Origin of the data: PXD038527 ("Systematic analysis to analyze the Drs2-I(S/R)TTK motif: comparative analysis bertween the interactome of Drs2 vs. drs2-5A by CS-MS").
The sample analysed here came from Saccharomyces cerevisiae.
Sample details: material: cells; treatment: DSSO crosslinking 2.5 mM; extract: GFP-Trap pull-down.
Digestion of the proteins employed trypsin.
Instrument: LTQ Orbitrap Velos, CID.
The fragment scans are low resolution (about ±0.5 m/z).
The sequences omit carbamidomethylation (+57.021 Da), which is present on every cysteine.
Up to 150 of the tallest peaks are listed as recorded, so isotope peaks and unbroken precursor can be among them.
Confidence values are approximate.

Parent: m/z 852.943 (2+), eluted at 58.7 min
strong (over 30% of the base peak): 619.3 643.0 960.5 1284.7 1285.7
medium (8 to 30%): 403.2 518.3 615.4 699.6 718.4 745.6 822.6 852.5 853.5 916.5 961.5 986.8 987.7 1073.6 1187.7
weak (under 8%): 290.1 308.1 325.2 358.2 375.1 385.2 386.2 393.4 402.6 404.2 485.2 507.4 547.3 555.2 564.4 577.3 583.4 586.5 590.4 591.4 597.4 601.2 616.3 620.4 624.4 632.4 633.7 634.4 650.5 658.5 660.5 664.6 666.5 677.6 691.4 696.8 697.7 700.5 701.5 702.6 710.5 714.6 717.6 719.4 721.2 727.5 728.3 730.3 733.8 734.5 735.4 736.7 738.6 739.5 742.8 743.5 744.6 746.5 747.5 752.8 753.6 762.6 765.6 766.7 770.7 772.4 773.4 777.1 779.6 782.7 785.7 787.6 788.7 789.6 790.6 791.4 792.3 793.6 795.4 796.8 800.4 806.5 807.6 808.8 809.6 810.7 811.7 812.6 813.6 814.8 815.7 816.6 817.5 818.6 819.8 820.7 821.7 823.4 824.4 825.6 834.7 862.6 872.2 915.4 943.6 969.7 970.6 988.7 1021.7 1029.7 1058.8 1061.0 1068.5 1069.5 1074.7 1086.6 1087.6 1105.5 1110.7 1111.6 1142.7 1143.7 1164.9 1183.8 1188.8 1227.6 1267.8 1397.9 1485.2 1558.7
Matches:
  GYSLPNLLEVTDQQK | 99%
Chemical formula: C75H121N19O26
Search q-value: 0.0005
Precursor neutral mass: 1703.871 Da
Peak identities: 619.3 y5; 718.4 y6; 960.5 y8; 1073.6 y9; 1284.7 y11; 643.0 y11^2; 1397.9 y12; 699.6 y12^2; 308.1 b3; 632.4 b6; 745.6 b7; 1086.6 b10; 385.2 y3-H2O; 615.4 b6-NH3; 727.5 b7-H2O; 969.7 b9-H2O; 393.4 a4; 403.2 b4-H2O or y3; 518.3 y4 or b5; 1187.7 y10 or b11; 616.3 b6-NH3 isotope; 620.4 y5 isotope; 719.4 y6 isotope; 746.5 b7 isotope; 961.5 y8 isotope; 1074.7 y9 isotope; 1087.6 b10 isotope; 1285.7 y11 isotope